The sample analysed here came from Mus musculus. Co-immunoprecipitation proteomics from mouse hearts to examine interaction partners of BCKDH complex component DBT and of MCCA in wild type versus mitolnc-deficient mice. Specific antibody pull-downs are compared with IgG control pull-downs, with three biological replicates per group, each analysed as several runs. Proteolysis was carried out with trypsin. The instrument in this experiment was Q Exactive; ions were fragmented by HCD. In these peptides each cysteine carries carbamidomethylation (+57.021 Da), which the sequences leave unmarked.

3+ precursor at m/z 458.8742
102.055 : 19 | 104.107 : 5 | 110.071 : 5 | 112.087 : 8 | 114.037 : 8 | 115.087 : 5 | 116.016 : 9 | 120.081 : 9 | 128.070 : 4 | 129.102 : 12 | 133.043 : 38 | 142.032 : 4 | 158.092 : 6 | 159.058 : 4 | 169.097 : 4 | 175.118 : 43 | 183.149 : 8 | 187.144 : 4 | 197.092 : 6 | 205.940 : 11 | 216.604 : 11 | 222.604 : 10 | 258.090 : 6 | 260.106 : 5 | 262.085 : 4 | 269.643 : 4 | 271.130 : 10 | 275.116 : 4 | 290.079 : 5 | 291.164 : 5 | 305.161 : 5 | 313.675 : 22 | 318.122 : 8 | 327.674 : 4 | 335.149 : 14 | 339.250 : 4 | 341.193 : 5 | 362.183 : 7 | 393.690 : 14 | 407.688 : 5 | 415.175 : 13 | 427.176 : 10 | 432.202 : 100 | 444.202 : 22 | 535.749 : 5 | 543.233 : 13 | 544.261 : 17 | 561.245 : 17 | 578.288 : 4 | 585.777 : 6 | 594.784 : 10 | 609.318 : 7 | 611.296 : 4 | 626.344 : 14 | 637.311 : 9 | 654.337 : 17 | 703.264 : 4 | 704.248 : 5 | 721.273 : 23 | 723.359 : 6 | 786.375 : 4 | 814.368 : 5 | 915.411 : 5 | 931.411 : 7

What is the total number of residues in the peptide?
Residue count: 10.

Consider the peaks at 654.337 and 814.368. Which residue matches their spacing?
The step is 160.031; cysteine (C) with carbamidomethylation has residue mass 160.031 and matches it.

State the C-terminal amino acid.
R, arginine.

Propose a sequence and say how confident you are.
[+26.0157]-CTRPICEPCR (strong)

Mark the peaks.
175.118 [y1], 335.149 [y2], 432.202 [y3], 216.604 [y3++], 561.245 [y4], 721.273 [y5], 931.411 [y7], 544.261 [y8++], 594.784 [y9++], 444.202 [b3], 222.604 [b3++], 271.130 [b4++], 654.337 [b5], 327.674 [b5++], 814.368 [b6], 407.688 [b6++], 158.092 [y1-NH3], 318.122 [y2-NH3], 415.175 [y3-NH3], 543.233 [y4-H2O], 703.264 [y5-H2O], 704.248 [y5-NH3], 535.749 [y8-NH3++], 585.777 [y9-H2O++], 427.176 [b3-NH3], 637.311 [b5-NH3], 159.058 [a1], 260.106 [a2], 626.344 [a5], 786.375 [a6], 258.090 [internal PC], 262.085 [internal CE-CO], 290.079 [internal CE], 102.055 [Imm-E], 112.087 [Imm-R-NH3], 133.043 [Imm-C(cam)]